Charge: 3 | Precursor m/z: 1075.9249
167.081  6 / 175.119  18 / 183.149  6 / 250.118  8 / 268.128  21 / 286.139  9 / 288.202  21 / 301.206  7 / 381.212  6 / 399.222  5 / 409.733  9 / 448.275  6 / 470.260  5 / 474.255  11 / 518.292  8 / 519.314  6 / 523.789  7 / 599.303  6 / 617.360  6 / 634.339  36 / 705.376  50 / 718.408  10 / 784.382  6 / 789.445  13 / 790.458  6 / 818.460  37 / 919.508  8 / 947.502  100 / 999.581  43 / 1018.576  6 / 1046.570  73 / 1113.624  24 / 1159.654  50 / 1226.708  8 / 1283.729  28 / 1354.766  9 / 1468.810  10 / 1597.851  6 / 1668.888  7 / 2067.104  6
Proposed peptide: [TMT6plex]-AFADALEVIPSTLAENAGLNPIATVTELR
Confidence: 99%
Modifications: a TMT 6/10/11-plex tag on the N-terminus
Mass error: +1.0 ppm
Neutral mass: 3224.753 Da
Order not shown by the fragments: P10-L13, P21-I22, T26-E27
Peak labels:
167.081  6 unassigned / 175.119  18 y(1) / 183.149  6 unassigned / 250.118  8 unassigned / 268.128  21 internal PST-H2O / 286.139  9 internal PST / 288.202  21 y(2) / 301.206  7 b(1) / 381.212  6 unassigned / 399.222  5 internal IPST / 409.733  9 unassigned / 448.275  6 b(2) / 470.260  5 internal PSTLA / 474.255  11 unassigned / 518.292  8 y(4) / 519.314  6 b(3) / 523.789  7 unassigned / 599.303  6 internal PSTLAE / 617.360  6 y(5) / 634.339  36 b(4) / 705.376  50 b(5) / 718.408  10 y(6) / 784.382  6 unassigned / 789.445  13 y(7) / 790.458  6 unassigned / 818.460  37 b(6) / 919.508  8 a(7) / 947.502  100 b(7) / 999.581  43 y(9) / 1018.576  6 a(8) / 1046.570  73 b(8) / 1113.624  24 y(10) / 1159.654  50 b(9) / 1226.708  8 y(11) / 1283.729  28 y(12) / 1354.766  9 y(13) / 1468.810  10 y(14) / 1597.851  6 y(15) / 1668.888  7 y(16) / 2067.104  6 y(20)

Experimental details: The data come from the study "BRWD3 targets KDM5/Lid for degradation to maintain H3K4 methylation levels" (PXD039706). Sample: Drosophila melanogaster. The peptides come from proteins digested with trypsin. Fragmentation was carried out by HCD, with Orbitrap Fusion as the instrument.